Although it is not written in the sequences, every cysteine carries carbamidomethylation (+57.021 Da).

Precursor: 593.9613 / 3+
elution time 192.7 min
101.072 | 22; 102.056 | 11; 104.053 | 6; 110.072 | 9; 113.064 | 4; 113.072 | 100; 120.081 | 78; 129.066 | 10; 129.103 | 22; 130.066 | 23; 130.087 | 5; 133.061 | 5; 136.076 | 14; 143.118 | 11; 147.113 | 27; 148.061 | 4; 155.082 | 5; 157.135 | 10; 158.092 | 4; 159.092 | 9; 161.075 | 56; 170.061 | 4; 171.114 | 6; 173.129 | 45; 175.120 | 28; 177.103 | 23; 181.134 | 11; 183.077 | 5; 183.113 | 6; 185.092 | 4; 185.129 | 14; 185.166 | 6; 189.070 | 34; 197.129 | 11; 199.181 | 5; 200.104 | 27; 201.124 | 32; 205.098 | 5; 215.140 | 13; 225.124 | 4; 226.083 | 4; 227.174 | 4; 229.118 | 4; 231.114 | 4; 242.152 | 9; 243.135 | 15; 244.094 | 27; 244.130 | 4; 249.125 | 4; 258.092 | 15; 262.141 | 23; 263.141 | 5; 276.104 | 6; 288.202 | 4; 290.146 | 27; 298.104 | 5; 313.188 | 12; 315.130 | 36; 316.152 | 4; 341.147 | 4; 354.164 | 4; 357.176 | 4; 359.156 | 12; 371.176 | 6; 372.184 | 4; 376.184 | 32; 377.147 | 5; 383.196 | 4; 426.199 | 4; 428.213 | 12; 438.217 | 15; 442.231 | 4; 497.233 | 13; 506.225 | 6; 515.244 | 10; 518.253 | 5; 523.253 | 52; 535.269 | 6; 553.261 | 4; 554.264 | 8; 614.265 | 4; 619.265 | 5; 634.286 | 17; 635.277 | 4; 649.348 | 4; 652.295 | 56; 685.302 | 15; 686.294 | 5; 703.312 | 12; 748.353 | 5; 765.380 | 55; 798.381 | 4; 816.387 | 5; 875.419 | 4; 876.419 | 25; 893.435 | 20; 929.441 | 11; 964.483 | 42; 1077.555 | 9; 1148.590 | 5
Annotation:
| m/z | ion |
|---|---|
| 101.07 | imm. Q |
| 102.06 | imm. E |
| 104.05 | imm. M |
| 120.08 | imm. F |
| 129.10 | y1-H2O |
| 130.09 | y1-NH3 |
| 147.11 | y1 |
| 157.14 | internal AL-CO |
| 161.08 | a2 |
| 173.13 | internal SI-CO |
| 183.11 | internal SI-H2O |
| 185.13 | internal AL |
| 189.07 | b2 |
| 200.10 | internal QA |
| 201.12 | internal SI |
| 215.14 | internal LE-CO |
| 225.12 | internal LE-H2O |
| 229.12 | internal ID |
| 242.15 | internal QL |
| 243.14 | internal LE |
| 244.09 | internal DQ |
| 244.13 | y2-H2O |
| 258.09 | b3-H2O |
| 262.14 | y2 |
| 276.10 | b3 |
| 313.19 | internal QAL |
| 315.13 | internal DQA |
| 316.15 | internal SID |
| 357.18 | internal IDQ |
| 359.16 | y3-NH3 |
| 371.18 | b4-H2O |
| 376.18 | y3 |
| 377.15 | internal FND |
| 383.20 | y6²⁺ |
| 428.21 | internal IDQA |
| 438.22 | y7-H2O²⁺ |
| 442.23 | internal AQLE |
| 506.23 | y4-NH3 |
| 523.25 | y4 |
| 614.27 | b6-H2O |
| 634.29 | y5-H2O |
| 635.28 | y5-NH3 |
| 652.30 | y5 |
| 685.30 | b7-H2O |
| 686.29 | b7-NH3 |
| 703.31 | b7 |
| 748.35 | y6-NH3 |
| 765.38 | y6 |
| 798.38 | b8-H2O |
| 816.39 | b8 |
| 875.42 | y7-H2O |
| 876.42 | y7-NH3 |
| 893.44 | y7 |
| 964.48 | y8 |
| 1077.56 | y9 |
| 1148.59 | y10 |
Peptide call: GMSIDQALAQLEFNDK (prob. 99%)
Calculated monoisotopic mass: 1778.8509 Da | Precursor error: +6.3 ppm | Taxon: Homo sapiens | Residues whose order the peaks leave open: G1-M2, I4-Q6

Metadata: Derived from Homo sapiens. Sample details: method: Q Exactive, LC-MS/MS. enzyme=trypsin. Dissociation method: HCD.